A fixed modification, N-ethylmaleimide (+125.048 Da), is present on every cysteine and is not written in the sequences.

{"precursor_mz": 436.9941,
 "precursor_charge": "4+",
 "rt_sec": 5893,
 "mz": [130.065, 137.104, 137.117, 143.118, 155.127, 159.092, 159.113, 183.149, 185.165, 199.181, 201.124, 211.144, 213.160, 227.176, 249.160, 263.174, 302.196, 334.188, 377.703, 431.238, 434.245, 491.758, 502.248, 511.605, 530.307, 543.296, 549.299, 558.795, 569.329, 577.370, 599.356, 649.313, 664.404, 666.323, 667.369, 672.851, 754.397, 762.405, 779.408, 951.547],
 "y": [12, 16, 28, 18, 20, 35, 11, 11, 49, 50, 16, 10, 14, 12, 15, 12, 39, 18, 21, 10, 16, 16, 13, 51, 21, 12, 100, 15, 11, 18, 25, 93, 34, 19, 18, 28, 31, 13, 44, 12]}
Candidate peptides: {"VIR[Label:13C(6)15N(4)]PTWDLSHVEFK[Label:13C(6)15N(2)]": "very high"}
Precursor mass error: +2.6 ppm
Intensity explained: 52%
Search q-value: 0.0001
Protein match: Ethanolamine kinase (eas, P54352)
Taxon: Drosophila melanogaster
Ion assignments: y1-H2O at 137.117, y1 at 155.127, immonium W at 159.092, a2 at 185.165, int LS at 201.124, b2 at 213.160, y2 at 302.196, y5^2 at 334.188, y6^2 at 377.703, y3 at 431.238, y7^2 at 434.245, y8^2 at 491.758, y12^3 at 511.605, y4 at 530.307, y13^3 at 549.299, b5 at 577.370, y5 at 667.369, y6 at 754.397

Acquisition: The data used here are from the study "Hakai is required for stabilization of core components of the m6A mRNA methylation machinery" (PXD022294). The sample originates from Drosophila melanogaster. Sample conditions: strain: S2R+; material: cells; silac mix: Hakai knockdown (heavy) vs lacZ control knockdown (light), forward. Proteins were proteolysed with trypsin. Instrument = Q Exactive Plus; fragmentation = HCD.